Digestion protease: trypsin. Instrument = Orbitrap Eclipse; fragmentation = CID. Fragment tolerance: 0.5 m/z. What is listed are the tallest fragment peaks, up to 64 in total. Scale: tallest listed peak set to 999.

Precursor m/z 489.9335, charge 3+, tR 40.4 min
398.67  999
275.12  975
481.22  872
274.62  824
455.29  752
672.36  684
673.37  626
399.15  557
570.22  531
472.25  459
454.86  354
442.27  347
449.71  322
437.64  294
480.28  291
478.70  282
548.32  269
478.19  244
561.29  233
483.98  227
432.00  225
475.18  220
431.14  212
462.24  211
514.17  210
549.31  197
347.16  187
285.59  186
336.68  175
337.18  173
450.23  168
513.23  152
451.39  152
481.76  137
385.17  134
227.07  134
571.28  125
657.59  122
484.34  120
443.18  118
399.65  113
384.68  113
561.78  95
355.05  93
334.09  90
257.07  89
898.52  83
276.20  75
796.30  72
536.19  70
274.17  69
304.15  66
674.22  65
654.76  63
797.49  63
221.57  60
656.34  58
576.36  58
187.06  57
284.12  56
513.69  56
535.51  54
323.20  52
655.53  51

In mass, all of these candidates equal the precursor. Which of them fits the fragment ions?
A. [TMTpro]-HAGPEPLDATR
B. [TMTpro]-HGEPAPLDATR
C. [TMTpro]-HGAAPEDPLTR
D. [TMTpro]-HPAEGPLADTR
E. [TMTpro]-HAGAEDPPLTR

Option A, [TMTpro]-HAGPEPLDATR. Count the b and y ions that match: 19 for A, 11 for B, 8 for C, 9 for D and 12 for E.

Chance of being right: 99%
Ions assigned: 398.67: b5++ | 672.36: y6 | 570.22: b3 | 442.27: b1 | 449.71: y8++ | 478.70: y9++ | 561.29: b8++ | 483.98: parent-H2O+++ | 462.24: y4 | 514.17: y10++ | 347.16: y3 | 285.59: b3++ | 336.68: y6++ | 513.23: b2 | 571.28: b3 isotope | 443.18: b1 isotope | 257.07: b2++ | 898.52: y8 | 796.30: b5 | 221.57: b1++